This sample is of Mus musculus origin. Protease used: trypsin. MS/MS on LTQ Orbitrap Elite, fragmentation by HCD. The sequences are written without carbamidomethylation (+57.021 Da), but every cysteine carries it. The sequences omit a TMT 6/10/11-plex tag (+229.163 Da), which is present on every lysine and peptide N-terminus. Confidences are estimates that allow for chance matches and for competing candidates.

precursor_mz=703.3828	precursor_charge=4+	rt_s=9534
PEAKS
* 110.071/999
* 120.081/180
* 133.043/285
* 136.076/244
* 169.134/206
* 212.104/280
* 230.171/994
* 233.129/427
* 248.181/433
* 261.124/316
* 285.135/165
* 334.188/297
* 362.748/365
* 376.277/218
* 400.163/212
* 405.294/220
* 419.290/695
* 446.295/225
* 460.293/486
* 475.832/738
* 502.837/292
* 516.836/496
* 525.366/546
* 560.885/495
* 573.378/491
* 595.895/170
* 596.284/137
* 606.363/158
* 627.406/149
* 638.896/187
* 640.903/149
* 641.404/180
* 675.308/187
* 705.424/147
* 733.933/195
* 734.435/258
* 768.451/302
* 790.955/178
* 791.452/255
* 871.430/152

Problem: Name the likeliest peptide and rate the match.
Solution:
- KHIIVACEGNPYVPVHFDASV, high

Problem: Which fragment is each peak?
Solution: 110.071 = imm H; 230.171 = intact tag; 475.832 = b4++; 419.290 = b3++; 525.366 = b5++; 560.885 = b6++; 233.129 = int. PY-CO; 362.748 = b2++; 261.124 = int. PY; 334.188 = int. PVH; 133.043 = imm C(cam); 212.104 = int. NP; 734.435 = b9++ isotope; 791.452 = b10++ isotope; 136.076 = imm Y; 400.163 = int. HFD; 733.933 = b9++; 675.308 = y6+; 641.404 = b7++ isotope; 120.081 = imm F; 790.955 = b10++; 285.135 = int. HF; 871.430 = y8+; 640.903 = b7++; 705.424 = b8++; 596.284 = int. PVHFD

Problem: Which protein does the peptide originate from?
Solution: Ribonuclease pancreatic (RNASE1, P61823, Bos taurus), residues 130 to 150.